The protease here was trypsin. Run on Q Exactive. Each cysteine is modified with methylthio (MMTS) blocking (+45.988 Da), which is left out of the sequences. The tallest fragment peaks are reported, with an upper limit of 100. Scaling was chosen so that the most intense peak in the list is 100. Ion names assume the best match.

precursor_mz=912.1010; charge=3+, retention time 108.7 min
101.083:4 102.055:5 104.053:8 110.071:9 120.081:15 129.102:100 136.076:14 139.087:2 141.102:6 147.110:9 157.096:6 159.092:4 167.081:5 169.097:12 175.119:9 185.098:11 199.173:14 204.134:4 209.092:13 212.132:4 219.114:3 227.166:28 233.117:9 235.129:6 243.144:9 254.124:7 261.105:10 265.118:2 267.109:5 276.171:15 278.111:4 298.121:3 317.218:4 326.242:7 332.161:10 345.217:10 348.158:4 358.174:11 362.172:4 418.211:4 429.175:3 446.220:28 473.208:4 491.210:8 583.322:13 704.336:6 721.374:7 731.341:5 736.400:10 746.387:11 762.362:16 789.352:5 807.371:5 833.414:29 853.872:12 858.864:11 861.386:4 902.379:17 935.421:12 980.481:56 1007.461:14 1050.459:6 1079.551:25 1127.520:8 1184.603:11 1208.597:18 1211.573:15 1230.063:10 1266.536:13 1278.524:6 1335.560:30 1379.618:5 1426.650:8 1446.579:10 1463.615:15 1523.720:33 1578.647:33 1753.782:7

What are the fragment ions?
317.22 = y3 +GLK | 583.32 = y5 +HE | 746.39 = y6 +Y | 833.41 = y7 +S | 980.48 = y8 +F | 1079.55 = y9 +V | 1208.60 = y10 +E | 1426.65 = y12 +SM | 1523.72 = y13 +P | 762.36 = y13^2 | 1007.46 = y17^2 | 1230.06 = y21^2 | 276.17 = b2 +FK | 721.37 = b6 | 1211.57 = b10 | 129.10 = y1-H2O | 704.34 = b6-NH3 | 332.16 = internal PAY | 362.17 = internal PYT | 491.21 = internal PYTE | 102.06 = imm(E) | 104.05 = imm(M) | 110.07 = imm(H) | 120.08 = imm(F) | 136.08 = imm(Y)

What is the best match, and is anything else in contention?
FKPAYNPYTEPSMEVFSYHEGLK (confidence 99%)

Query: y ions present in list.
y3, y5, y6, y7, y8, y9, y10, y12, y13, y17 and y21.